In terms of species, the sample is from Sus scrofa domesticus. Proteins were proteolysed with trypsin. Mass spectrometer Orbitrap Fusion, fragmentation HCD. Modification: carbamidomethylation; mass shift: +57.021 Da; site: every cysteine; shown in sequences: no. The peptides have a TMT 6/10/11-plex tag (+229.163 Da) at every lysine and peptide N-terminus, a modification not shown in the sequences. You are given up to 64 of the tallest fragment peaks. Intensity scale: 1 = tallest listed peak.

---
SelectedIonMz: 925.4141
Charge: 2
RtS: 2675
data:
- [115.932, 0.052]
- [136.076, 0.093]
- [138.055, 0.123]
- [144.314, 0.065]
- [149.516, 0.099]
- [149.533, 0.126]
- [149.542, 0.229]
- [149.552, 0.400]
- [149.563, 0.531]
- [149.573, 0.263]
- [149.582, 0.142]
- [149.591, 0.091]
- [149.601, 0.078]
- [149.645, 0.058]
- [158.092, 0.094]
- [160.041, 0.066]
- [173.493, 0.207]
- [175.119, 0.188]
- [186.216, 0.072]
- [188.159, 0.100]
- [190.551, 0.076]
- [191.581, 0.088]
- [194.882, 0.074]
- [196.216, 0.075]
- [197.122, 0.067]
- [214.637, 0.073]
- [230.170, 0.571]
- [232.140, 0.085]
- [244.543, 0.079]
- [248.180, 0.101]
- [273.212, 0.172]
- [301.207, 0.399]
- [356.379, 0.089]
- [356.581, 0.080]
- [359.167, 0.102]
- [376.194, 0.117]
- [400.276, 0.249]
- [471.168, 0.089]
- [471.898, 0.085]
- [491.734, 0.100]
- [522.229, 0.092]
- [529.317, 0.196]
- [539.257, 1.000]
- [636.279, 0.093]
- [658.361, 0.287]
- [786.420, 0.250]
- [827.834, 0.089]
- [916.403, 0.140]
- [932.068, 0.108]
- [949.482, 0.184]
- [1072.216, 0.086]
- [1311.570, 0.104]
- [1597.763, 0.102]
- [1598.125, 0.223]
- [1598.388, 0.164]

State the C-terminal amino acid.
Arginine, R.

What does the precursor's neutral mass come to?
First m/z − 1.00728, then × 2: 1848.814 Da.

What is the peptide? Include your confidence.
AVEEQYSCDYGSGR, probability 0.99

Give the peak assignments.
136.08 imm(Y); 158.09 y1-NH3; 175.12 y1; 230.17 intact tag; 232.14 y2; 273.21 a1; 301.21 b1; 359.17 y4-NH3; 376.19 y4; 400.28 b2; 522.23 y5-NH3; 529.32 b3; 539.26 y5; 636.28 y6-H2O; 658.36 b4; 786.42 b5; 916.40 p-H2O++; 949.48 b6; 1311.57 b9

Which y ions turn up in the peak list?
y1, y2, y4 and y5.

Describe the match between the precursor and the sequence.
The error is -0.8 ppm, given a calculated m/z of 925.4148.

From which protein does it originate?
Solute carrier family 25 member 3 (SLC25A3, A0A287BGP7), residues 95 to 108; it is shared, with other genes numbering 2.